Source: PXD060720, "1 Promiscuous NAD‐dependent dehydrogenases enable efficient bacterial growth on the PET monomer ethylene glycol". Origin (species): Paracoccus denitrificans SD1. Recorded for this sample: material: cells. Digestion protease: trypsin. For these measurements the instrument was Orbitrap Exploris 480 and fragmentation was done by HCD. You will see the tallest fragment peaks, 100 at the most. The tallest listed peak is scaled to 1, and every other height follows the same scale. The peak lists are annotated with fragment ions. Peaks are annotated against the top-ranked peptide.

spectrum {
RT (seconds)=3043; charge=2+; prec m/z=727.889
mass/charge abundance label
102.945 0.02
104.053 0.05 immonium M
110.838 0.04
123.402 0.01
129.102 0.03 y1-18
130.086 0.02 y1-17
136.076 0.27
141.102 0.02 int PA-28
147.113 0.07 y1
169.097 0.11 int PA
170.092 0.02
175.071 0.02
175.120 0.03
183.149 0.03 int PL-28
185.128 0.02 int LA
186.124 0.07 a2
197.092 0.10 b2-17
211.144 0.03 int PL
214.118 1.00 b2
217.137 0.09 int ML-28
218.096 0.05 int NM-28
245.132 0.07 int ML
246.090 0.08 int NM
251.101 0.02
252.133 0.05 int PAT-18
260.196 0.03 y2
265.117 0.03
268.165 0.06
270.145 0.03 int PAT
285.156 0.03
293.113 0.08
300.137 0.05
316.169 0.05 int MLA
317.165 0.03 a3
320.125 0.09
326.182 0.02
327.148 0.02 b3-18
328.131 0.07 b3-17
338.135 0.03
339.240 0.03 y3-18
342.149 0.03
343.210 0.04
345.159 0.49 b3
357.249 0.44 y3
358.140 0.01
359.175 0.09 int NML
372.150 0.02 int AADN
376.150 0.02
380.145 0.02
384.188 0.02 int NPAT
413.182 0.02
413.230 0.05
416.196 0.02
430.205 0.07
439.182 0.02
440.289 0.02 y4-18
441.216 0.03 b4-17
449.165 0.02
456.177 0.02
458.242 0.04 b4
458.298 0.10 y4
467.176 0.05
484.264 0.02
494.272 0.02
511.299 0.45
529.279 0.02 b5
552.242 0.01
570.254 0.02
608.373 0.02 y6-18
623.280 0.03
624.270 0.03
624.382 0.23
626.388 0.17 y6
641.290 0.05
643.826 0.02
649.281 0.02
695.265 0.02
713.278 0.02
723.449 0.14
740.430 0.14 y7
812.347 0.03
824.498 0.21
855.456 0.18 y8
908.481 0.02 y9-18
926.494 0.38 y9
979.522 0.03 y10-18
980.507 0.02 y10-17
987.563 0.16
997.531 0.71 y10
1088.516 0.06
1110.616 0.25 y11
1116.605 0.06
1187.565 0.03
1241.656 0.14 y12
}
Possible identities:
  VNMLAADNPATPLK (prob. 99%)
Monoisotopic mass: 1453.7599 Da
Backbone bonds with an ion: 11 of 13
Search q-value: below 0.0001
Species: Paracoccus denitrificans
Neutral mass: 1453.763 Da
Residues whose order the peaks leave open: V1-N2, P9-A10
Likely interfering peptide: SSYEYTVIPAPAR, charge 2, m/z 727.37; its peaks: b2 175.071, y1 175.120, b3 338.135, y3 343.210, b4 467.176, y5 511.299, y6 624.382, y7 723.449, y8 824.498, y9 987.563, y10 1116.605